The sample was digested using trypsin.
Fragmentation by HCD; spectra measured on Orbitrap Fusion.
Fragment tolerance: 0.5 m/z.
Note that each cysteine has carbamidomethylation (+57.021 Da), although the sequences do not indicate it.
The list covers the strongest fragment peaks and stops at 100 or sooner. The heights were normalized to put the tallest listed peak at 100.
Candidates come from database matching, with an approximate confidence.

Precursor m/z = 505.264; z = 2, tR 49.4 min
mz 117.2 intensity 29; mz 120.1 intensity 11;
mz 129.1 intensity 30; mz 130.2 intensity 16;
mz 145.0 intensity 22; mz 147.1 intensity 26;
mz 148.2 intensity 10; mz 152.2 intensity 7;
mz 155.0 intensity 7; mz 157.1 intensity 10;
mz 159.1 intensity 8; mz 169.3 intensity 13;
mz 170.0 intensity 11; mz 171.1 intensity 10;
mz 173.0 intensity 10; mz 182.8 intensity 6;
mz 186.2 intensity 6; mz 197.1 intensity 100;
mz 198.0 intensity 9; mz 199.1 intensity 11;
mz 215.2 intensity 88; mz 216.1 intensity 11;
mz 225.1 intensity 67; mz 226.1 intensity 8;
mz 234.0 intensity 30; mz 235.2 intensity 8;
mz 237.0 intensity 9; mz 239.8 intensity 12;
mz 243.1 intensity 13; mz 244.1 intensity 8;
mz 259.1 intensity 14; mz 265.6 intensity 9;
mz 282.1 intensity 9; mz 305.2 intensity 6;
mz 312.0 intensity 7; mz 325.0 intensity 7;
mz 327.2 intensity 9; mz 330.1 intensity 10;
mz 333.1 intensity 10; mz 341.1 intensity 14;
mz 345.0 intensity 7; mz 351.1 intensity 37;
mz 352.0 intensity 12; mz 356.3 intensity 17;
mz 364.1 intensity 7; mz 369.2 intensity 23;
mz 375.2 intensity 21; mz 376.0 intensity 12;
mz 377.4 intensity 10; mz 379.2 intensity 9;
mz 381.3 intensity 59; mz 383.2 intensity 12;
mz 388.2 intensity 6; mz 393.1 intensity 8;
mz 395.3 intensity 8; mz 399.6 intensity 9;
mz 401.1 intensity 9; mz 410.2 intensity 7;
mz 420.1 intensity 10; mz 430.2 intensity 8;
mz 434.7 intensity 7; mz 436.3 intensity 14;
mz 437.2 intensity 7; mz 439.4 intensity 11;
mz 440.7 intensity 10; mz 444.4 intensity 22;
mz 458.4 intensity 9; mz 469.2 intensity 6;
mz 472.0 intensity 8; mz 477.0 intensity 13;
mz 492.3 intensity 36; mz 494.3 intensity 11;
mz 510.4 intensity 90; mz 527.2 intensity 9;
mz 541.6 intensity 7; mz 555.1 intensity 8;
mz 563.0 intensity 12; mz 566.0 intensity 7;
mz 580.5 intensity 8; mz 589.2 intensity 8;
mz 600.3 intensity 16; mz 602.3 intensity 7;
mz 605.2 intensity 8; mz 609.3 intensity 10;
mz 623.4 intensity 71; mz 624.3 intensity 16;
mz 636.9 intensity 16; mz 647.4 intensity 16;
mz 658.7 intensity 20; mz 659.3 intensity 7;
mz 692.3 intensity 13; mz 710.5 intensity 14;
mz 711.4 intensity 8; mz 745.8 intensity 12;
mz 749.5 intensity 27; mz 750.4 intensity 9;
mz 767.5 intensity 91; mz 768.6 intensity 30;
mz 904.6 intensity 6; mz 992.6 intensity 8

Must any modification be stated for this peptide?
Negative.

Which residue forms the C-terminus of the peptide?
Residue: lysine (K).

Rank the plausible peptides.
- ELGSLEFSK | very strong

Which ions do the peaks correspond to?
* 120.1 = F immonium
* 129.1 = y1-H2O
* 147.1 = y1
* 215.2 = a2
* 225.1 = b2-H2O
* 234.0 = y2
* 243.1 = b2
* 282.1 = b3-H2O
* 364.1 = y3-NH3
* 369.2 = b4-H2O
* 381.3 = y3
* 510.4 = y4
* 623.4 = y5
* 624.3 = y5 13C
* 710.5 = y6
* 711.4 = y6 13C
* 767.5 = y7
* 768.6 = y7 13C